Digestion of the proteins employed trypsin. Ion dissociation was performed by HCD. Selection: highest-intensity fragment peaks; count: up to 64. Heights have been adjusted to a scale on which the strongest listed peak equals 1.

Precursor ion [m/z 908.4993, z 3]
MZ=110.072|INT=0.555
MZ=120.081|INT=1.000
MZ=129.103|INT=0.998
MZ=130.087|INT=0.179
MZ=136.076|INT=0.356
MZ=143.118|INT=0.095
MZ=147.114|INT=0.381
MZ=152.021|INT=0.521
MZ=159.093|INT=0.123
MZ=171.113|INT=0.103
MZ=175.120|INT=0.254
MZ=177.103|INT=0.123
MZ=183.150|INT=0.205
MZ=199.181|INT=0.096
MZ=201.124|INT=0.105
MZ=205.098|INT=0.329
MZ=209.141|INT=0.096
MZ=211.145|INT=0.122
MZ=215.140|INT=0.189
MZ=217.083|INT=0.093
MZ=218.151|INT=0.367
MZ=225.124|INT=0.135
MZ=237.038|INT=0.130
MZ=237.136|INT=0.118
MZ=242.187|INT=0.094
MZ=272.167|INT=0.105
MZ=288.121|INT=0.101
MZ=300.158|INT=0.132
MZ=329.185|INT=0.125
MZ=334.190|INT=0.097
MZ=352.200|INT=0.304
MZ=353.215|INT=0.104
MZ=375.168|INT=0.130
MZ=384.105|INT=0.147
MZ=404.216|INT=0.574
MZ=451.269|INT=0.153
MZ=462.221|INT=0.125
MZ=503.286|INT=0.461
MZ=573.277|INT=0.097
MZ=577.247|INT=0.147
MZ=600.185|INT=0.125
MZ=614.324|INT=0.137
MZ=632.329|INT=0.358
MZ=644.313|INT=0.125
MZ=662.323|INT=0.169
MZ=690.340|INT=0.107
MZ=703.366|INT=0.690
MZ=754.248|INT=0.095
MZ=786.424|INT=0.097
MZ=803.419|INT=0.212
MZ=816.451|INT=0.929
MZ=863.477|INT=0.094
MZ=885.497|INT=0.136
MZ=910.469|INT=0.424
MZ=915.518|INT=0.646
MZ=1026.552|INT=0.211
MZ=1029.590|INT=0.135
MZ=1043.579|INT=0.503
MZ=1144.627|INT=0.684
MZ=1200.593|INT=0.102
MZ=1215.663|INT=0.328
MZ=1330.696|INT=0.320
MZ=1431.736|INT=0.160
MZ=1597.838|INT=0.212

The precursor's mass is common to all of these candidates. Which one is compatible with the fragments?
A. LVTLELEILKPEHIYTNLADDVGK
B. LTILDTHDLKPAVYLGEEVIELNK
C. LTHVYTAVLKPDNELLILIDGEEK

Answer: C

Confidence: 0.99
What each peak is:
147.11 y1
462.22 y4
577.25 y5
690.34 y6
803.42 y7
1029.59 y9
1597.84 y14
863.48 y15²⁺
215.14 b2
352.20 b3
451.27 b4
614.32 b5
786.42 b7
885.50 b8
129.10 y1-H2O
130.09 y1-NH3
334.19 b3-H2O
1215.66 b22-H2O²⁺
110.07 H immonium
136.08 Y immonium